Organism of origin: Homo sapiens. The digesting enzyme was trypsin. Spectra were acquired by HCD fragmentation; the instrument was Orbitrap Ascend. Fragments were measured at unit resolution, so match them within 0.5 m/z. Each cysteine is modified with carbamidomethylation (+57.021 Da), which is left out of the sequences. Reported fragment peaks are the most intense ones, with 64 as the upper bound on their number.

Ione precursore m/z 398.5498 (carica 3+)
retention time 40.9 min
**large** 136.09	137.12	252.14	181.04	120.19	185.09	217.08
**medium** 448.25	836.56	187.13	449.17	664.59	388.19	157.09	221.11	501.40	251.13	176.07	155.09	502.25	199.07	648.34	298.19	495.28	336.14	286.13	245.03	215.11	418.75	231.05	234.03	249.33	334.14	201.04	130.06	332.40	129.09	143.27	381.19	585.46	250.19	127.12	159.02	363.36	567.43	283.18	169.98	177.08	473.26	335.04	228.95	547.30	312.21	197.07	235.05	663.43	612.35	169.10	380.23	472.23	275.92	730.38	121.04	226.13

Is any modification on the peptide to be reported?
Yes, specifically a heavy SILAC label on K8 and a heavy SILAC label on K10.

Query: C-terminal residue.
K, lysine.

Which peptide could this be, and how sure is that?
DELGDYLK[Label:13C(6)15N(2)]PK[Label:13C(6)15N(2)]
Confidence: 99%
Competing matches: n/a

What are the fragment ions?
y1 155.09, y2 252.14, y3 388.19, y4 501.40, y5 664.59, y7 836.56, y7²⁺ 418.75, b2 245.03, a2 217.08, imm Y 136.09

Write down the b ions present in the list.
b2.

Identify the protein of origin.
Large ribosomal subunit protein mL46 (MRPL46, Q9H2W6), residues 258 to 267.